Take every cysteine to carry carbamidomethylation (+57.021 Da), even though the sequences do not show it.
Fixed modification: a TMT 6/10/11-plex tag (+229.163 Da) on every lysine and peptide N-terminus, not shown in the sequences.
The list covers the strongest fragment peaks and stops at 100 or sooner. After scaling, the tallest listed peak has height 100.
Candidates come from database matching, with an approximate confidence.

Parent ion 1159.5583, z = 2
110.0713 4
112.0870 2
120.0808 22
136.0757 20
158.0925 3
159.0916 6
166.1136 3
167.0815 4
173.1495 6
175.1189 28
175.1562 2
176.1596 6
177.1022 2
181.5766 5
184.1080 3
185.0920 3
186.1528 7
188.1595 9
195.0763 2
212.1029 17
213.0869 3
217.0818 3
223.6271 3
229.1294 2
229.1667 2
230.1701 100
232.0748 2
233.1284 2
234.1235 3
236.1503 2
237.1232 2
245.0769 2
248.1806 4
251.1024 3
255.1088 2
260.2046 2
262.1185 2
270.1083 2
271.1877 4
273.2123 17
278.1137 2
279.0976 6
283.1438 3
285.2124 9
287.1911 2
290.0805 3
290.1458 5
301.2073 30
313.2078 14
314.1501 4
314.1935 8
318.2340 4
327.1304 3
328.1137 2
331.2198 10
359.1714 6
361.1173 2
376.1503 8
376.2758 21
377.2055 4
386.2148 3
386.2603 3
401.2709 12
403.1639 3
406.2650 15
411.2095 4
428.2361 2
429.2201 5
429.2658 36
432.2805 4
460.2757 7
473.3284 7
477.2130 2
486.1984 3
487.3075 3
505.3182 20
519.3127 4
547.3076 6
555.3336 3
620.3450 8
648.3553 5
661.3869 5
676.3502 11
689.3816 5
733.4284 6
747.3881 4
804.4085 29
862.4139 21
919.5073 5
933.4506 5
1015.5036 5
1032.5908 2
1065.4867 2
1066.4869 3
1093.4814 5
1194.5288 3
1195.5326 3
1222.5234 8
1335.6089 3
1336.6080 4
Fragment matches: 120.08 is imm(F), 159.09 is imm(W), 230.17 is intact tag, 376.28 is y(1), 377.21 is b(1), 460.28 is b(2)-64, 487.31 is y(2)-18, 505.32 is y(2), 547.31 is b(3)-64, 620.35 is y(3), 676.35 is b(4)-64, 733.43 is y(4), 747.39 is b(5)-64, 862.41 is b(6)-64, 919.51 is y(5), 933.45 is b(7)-64, 1032.59 is y(6), 1093.48 is b(8)-64, 1222.52 is b(9)-64, 1335.61 is b(10)-64, 1336.61 is b(10)-64 M+1
Rank 1: M[+15.9949]FSEADACELWIDEK, probable
PTMs: oxidation on M1
Calculated monoisotopic mass: 2317.1012 Da
Share of listed intensity explained: 36%
From protein: Spectrin beta chain, non-erythrocytic 1 (Sptbn1, Q62261)
Position in protein: 854-868
Species: Mus musculus
Measured neutral mass: 2317.102 Da
Order taken from the database: F2-E9

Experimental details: The sample analysed here came from Mus musculus. The study asks how loss of the kinases NDR1 and NDR2 in neurons affects brain proteostasis, endocytosis and autophagy. Hippocampi from five neuron-specific Ndr1/2 double knockout mice and five control littermates at postnatal day 20 were TMT 10-plex labelled and analysed for total proteome and phosphoproteome. Only two runs are deposited: one high-pH fraction of the total proteome acquired with two fragmentation methods. Recorded for this sample: strain: C57BL/6J background; material: hippocampus; time: postnatal day 20; extract: total proteome (phospho-enrichment flow-through), high-pH reversed-phase fraction; tmt mix: 5 control and 5 Ndr1/2 double knockout hippocampi; fraction: high-pH fraction 4. The digest was prepared with trypsin. Instrument and fragmentation method: Orbitrap Eclipse, HCD.